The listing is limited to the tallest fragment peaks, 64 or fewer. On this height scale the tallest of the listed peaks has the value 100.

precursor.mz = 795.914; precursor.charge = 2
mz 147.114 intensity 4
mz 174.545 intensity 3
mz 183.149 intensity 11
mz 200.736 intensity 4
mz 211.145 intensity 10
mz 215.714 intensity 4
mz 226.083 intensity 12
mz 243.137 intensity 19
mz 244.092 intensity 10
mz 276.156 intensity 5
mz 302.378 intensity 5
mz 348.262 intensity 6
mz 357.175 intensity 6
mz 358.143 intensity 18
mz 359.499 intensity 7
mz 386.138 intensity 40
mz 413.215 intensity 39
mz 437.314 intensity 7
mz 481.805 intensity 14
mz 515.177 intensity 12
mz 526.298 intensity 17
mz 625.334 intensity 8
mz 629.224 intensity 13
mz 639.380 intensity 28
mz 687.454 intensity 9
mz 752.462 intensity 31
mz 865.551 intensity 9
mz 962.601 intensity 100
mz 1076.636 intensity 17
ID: C[Pyro-carbamidomethyl]ELENPIILIHEK [70%]
Precursor neutral mass: 1589.813 Da
Identified fragments: {"y8": 962.601, "b3": 386.138, "y3": 413.215, "y6": 752.462, "y5": 639.380, "a3": 358.143, "y4": 526.298, "y9": 1076.636, "y8 2+": 481.805, "b5": 629.224, "b4": 515.177, "internal EN-H2O": 226.083, "internal PI-CO": 183.149, "internal EN": 244.092, "internal PI": 211.145, "y7": 865.551, "internal PIILIH": 687.454, "internal PIIL": 437.314, "internal LEN": 357.175, "y2": 276.156, "y1": 147.114}

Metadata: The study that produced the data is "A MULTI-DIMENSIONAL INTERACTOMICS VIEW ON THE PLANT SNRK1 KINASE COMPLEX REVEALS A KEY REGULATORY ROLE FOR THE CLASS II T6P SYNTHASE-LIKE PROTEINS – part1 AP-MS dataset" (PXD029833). The sample material stems from Arabidopsis thaliana. The digestion used trypsin.